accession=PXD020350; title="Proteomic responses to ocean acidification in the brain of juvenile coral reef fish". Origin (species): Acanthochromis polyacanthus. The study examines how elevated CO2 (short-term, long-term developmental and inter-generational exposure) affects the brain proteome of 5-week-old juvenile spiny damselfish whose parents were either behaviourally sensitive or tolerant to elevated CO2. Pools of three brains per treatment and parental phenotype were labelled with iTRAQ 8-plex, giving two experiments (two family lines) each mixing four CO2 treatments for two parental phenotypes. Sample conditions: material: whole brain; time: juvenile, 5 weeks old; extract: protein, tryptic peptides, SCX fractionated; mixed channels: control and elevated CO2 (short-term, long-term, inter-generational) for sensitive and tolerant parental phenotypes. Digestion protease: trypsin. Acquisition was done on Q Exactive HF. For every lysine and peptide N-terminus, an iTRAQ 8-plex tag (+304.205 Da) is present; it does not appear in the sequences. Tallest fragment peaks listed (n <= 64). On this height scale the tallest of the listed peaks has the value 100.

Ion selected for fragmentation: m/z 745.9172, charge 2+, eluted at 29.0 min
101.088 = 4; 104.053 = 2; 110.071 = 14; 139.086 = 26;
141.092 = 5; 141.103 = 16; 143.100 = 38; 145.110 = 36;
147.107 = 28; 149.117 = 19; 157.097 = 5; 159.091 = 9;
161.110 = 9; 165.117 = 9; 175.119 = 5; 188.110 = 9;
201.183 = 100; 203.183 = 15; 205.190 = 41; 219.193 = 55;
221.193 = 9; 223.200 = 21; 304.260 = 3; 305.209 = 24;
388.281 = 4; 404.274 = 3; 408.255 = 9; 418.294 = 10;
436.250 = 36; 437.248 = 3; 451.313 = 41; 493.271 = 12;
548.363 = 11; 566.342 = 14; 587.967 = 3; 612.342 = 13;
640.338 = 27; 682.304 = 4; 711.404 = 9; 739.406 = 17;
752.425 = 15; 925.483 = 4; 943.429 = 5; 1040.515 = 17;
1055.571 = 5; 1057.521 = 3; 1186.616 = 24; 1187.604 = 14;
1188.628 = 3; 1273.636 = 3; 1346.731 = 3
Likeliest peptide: MGFVWDK
ID confidence: confident, 99%
Alternative assignments: -
Modifications: only the fixed ones; Formula: C56[13C]14H107N15[15N]2O16S; Theoretical neutral mass: 1489.8213 Da; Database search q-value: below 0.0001; Order taken from the database: none
Peak labels: 104.053 is imm(M); 159.091 is imm(W); 305.209 is whole tag; 408.255 is a1; 436.250 is b1; 451.313 is y1; 493.271 is b2; 566.342 is y2; 612.342 is a3; 640.338 is b3; 739.406 is b4; 752.425 is y3; 925.483 is b5; 1040.515 is b6; 1055.571 is y6